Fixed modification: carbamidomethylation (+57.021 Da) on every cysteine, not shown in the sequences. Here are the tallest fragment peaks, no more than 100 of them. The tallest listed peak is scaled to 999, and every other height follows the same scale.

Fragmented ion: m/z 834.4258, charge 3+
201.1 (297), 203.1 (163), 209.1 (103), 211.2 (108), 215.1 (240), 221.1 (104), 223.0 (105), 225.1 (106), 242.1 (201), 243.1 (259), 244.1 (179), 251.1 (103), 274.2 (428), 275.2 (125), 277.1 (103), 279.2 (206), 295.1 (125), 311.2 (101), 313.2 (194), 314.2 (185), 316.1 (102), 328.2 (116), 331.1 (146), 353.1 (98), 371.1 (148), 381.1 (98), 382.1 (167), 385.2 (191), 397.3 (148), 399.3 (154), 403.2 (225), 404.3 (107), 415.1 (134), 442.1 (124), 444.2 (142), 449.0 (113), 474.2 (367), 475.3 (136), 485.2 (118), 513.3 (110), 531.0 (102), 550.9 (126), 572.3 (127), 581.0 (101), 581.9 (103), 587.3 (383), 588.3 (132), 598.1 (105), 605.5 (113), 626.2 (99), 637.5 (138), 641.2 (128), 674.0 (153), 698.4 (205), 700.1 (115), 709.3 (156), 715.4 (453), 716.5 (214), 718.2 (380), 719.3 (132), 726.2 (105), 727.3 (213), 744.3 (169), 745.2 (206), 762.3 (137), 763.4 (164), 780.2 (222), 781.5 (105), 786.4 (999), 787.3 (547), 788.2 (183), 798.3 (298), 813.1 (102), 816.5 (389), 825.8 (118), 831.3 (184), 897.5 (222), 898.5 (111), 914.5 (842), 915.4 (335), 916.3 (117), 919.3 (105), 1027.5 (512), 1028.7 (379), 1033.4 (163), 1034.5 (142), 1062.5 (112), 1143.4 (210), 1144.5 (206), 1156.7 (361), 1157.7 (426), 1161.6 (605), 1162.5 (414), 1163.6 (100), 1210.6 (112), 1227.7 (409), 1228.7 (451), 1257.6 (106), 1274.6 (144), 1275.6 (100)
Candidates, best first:
* LEGDSTDLSDQIAELQAQIAELK(+14.02) - likely
* LEGDSTDLSDQIAELQAQIAE(+14.02)LK - long shot
These differ only in where the modification sits.
Protein's organism: Homo sapiens
Observed mass: 2500.256 Da
Peak assignments under the best match: 215.1 is a2 | 225.1 is b2-18 | 243.1 is b2 | 274.2 is y2 | 385.2 is y3-18 | 403.2 is y3 | 415.1 is b4 | 474.2 is y4 | 475.3 is y4+i | 587.3 is y5 | 588.3 is y5+i | 698.4 is y6-17 | 715.4 is y6 | 716.5 is y6+i | 718.2 is b7 | 719.3 is b7+i | 786.4 is y7 | 787.3 is y7+i | 831.3 is b8 | 897.5 is y8-17 | 898.5 is y8-17+i | 914.5 is y8 | 915.4 is y8+i | 1027.5 is y9 | 1028.7 is y9+i | 1033.4 is b10 | 1143.4 is b11-18 | 1156.7 is y10 | 1161.6 is b11 | 1162.5 is b11+i | 1227.7 is y11 | 1274.6 is b12 | 1275.6 is b12+i

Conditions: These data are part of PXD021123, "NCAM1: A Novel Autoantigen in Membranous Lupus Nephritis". Taxonomy: Homo sapiens. Protein digestion was performed with trypsin. Acquisition details: instrument Orbitrap Fusion Lumos, fragmentation HCD. Fragment masses are of low resolution, good to about 0.5 m/z.